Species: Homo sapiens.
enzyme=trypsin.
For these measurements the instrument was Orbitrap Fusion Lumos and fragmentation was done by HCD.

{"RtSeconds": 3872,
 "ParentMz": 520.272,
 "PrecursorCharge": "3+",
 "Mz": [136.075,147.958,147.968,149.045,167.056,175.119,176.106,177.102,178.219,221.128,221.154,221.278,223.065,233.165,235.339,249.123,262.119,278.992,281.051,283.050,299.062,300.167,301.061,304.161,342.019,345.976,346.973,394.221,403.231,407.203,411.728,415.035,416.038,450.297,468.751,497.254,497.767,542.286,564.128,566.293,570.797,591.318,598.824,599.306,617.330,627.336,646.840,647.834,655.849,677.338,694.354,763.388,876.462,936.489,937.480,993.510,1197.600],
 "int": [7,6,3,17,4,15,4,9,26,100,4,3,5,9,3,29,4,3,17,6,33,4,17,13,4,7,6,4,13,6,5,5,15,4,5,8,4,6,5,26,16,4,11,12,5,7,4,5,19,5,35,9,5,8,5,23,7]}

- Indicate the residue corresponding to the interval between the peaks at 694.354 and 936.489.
  Between the peaks lies a gap of 242.135, matching lysine (K) with a diglycine remnant of ubiquitin, for which the residue mass is 242.138.

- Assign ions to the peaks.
  175.12: y1 +R | 304.16: y2 +E | 403.23: y3 +V | 694.35: y5 +QY | 936.49: y6 +K(+114.04) | 468.75: y6^2 | 570.80: y8^2 +FG | 1197.60: y9 +G | 599.31: y9^2 | 655.85: y10^2 +L | 249.12: b2 +TF | 566.29: b5 +LGF | 993.51: b8 +GK(+114.04)Q | 497.25: b8^2 | 677.34: y5-17 | 646.84: y10-18^2 | 221.13: a2 | 262.12: int(GFG) | 300.17: int(GK(+114.04)) | 136.08: imm Y

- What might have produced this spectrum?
  TFLGFGK(+114.04)QYVER
Reliability: 99%